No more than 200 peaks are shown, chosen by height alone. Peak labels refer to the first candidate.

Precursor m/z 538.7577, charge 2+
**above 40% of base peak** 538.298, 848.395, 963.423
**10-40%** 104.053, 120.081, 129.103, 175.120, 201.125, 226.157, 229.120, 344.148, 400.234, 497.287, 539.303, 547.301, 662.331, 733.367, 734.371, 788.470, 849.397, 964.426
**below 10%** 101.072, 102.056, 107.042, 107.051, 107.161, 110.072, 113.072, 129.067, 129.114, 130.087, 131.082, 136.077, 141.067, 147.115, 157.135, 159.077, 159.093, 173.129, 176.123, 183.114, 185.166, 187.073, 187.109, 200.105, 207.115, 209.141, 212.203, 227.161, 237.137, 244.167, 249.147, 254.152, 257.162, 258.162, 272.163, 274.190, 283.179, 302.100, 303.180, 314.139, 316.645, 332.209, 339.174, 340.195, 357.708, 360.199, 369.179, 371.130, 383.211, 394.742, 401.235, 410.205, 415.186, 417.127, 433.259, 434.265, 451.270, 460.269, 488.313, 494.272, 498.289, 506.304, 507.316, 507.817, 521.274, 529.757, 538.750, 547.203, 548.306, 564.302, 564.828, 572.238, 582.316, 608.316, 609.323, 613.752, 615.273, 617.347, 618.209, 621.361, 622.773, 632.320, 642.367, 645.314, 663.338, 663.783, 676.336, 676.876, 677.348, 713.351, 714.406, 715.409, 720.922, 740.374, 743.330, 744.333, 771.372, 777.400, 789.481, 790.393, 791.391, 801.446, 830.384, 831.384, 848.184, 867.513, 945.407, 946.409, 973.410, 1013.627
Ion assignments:
| m/z | ion |
|---|---|
| 175.120 | y1 +R |
| 274.190 | y2 +V |
| 460.269 | y3 +W |
| 547.301 | y4 +S |
| 662.331 | y5 +D |
| 733.367 | y6 +A |
| 848.395 | y7 +D |
| 963.423 | y8 +D |
| 229.120 | b2 +ID |
| 344.148 | b3 +D |
| 415.186 | b4 +A |
| 257.162 | y2-NH3 |
| 830.384 | y7-H2O |
| 945.407 | y8-H2O |
| 201.125 | a2 |
| 529.757 | parent-H2O++ |
| 159.077 | internal DA-CO |
| 187.073 | internal DA |
| 302.100 | internal DDA |
| 417.127 | internal DDAD |
| 129.114 | imm(R) |
| 159.093 | imm(W) |
| 176.123 | y1 13C |
| 548.306 | y4 13C |
| 663.338 | y5 13C |
| 734.371 | y6 13C |
| 831.384 | y7-H2O 13C |
| 849.397 | y7 13C |
| 946.409 | y8-H2O 13C |
| 964.426 | y8 13C |
Rank 1: IDDADSWVR (0.99)
Mods: none
Monoisotopic mass: 1075.4934 Da
Share of listed intensity explained: 52%
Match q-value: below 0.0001
Protein: mannose-1-phosphate guanylyltransferase (C3Y92_08215, A0A4P6HK04)
Protein positions: 129-137
Precursor neutral mass: 1075.501 Da
Likely also present: HVLTMMAQLDPKPGKPYVK (4+), giving y1 147.115, b2 237.137, b4 451.270, y4 506.304, b6 713.351, y7 788.470, y9 1013.627

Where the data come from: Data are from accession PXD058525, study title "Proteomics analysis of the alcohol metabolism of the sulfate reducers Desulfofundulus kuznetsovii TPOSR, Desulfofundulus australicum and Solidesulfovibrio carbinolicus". Experimental condition: material: cells; genotype: wild type; treatment: electron donor: ethanol; dose: 20 mM; medium: sulfate basal medium with cobalt and vitamin B12; time: mid-exponential phase. Protease: trypsin. The peptide ions were fragmented by HCD; the mass spectrometer was Orbitrap Exploris 480.